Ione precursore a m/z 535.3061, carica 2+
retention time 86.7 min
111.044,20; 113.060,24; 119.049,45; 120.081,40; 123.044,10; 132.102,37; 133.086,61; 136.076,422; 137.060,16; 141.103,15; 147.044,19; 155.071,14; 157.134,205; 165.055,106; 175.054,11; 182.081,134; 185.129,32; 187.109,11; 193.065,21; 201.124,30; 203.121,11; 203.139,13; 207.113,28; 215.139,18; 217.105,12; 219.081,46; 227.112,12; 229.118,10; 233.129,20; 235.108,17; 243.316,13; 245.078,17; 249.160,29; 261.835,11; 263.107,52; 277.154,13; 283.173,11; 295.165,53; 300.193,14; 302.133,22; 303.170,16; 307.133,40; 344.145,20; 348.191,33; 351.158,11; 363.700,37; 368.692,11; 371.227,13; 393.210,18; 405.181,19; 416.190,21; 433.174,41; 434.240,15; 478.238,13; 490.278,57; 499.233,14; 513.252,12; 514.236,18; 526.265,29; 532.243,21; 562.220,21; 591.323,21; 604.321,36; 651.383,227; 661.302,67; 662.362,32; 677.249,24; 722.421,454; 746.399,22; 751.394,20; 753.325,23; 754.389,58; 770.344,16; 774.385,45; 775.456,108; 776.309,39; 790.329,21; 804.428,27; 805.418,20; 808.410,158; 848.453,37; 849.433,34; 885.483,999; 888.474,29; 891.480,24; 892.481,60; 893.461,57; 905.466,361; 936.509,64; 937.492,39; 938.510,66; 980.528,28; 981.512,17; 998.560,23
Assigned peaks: 132.102 (y1); 295.165 (y2); 651.383 (y5); 722.421 (y6); 885.483 (y7); 998.560 (y8); 185.129 (b2); 348.191 (b3); 662.362 (b6); 938.510 (b8); 277.154 (y2-H2O); 434.240 (y7-H2O(2+)); 157.134 (a2); 207.113 (int YA-CO); 235.108 (int YA); 478.238 (int YASR); 136.076 (imm(Y))
Peptide: ALYASRLYL
ID confidence: confident, 99%
Other contenders: none close
Bonds covered: 7 of 8
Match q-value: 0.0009
Organism: Homo sapiens
Probably co-isolated: VSDMVEDLY (2+), giving 182.081 (y1); 187.109 (b2); 302.133 (b3); 433.174 (b4); 532.243 (b5); 776.309 (b7)

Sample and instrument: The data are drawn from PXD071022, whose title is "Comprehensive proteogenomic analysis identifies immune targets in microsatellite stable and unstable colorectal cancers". Origin (species): Homo sapiens. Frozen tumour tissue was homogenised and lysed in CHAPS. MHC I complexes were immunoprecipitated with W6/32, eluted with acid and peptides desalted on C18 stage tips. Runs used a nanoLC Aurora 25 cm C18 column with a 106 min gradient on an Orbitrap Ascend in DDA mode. Recorded for this sample: material: primary tumor tissue (large intestine); clinical group: mucinous adenocarcinoma; extract: HLA class I peptides (W6/32 immunoprecipitation). No protease was added before measurement. Acquisition instrument: Orbitrap Ascend.